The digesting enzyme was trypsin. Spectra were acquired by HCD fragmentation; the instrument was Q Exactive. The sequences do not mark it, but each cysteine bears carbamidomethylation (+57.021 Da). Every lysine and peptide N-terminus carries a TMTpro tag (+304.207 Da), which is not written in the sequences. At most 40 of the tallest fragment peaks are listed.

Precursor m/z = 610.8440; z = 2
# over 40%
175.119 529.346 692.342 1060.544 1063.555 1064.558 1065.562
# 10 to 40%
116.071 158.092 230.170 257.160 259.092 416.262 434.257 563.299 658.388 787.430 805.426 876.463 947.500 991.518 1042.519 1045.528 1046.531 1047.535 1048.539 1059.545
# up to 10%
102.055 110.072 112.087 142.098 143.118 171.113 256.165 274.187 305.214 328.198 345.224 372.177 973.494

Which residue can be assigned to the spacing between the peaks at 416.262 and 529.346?
The spacing comes out at 113.084. That corresponds to leucine or isoleucine (L/I), residue mass 113.084.

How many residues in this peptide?
8 amino acid residues.

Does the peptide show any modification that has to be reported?
No.

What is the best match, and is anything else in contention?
{"EEELAAVR": "99%"}

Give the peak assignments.
immonium E 102.055; immonium R-NH3 112.087; int. AV-CO 143.118; y1-NH3 158.092; int. AV 171.113; y1 175.119; int. LAA 256.165; y2-NH3 257.160; int. EE 259.092; y2 274.187; whole tag 305.214; y3-NH3 328.198; y3 345.224; int. EEL 372.177; y4 416.262; b1 434.257; y5 529.346; b2 563.299; y6 658.388; b3 692.342; y7 787.430; b4 805.426; b5 876.463; b6 947.500

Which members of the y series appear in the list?
y1, y2, y3, y4, y5, y6 and y7.

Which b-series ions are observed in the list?
b1, b2, b3, b4, b5 and b6.

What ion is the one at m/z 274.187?
The peak at m/z 274.187 belongs to y2, i.e. the last 2 residues (VR), charge 1+.